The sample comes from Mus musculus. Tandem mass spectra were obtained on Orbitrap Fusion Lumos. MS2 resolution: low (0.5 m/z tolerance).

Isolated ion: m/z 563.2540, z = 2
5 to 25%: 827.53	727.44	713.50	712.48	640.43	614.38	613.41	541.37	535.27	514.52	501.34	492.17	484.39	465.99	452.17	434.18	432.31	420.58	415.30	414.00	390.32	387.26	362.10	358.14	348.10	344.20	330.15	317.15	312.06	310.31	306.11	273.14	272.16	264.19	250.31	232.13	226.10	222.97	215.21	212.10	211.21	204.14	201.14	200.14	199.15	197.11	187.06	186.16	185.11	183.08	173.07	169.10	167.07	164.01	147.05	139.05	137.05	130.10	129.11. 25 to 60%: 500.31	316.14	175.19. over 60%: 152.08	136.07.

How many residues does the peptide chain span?
9 residues in total.

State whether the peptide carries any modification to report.
Modified: yes (phosphorylation on S1).

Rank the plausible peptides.
S[Phospho]MDVLPLDR
Conf.: very strong, 99%

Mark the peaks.
y1 175.19, y4 500.31, y5 613.41, y6 712.48, y7 827.53, b3 414.00, y2-H2O 272.16, b2-H3PO4 201.14, b3-H3PO4 316.14, b4-H3PO4 415.30, y4 isotope 501.34, y5 isotope 614.38, y6 isotope 713.50

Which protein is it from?
Receptor-type tyrosine-protein phosphatase T (Ptprt, Q99M80), residues 1221 to 1229.